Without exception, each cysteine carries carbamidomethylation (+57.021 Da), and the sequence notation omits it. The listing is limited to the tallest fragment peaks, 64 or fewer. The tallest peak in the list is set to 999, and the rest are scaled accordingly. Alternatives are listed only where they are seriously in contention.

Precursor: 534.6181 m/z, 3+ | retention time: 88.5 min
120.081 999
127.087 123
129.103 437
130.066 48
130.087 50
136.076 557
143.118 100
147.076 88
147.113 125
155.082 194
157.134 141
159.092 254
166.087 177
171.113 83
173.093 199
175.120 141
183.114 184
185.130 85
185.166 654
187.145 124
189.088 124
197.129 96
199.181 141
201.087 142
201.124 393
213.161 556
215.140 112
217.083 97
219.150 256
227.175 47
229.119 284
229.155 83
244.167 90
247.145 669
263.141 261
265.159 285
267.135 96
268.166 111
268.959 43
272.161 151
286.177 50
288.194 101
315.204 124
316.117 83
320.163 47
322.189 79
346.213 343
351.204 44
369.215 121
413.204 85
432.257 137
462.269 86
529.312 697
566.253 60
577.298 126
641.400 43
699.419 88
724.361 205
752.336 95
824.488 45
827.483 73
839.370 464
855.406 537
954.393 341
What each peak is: [(175.120, "y1 +R"), (432.257, "y4 +SIG"), (529.312, "y5 +P"), (265.159, "y5^2"), (699.419, "y7 +GL"), (201.087, "b2 +AE"), (316.117, "b3 +D"), (173.093, "a2"), (268.166, "int(GLP)"), (120.081, "imm(F)")]
Call: AEDPTKNFGLPSIGR
Match confidence: likely

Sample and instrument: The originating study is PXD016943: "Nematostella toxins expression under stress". The sample was sourced from Nematostella vectensis. Sample details: material: whole polyps (3 females pooled); strain: North Carolina population; treatment: control (20 °C, normal conditions). Proteins were digested with trypsin. Precursors were fragmented using HCD; instrument: Q Exactive.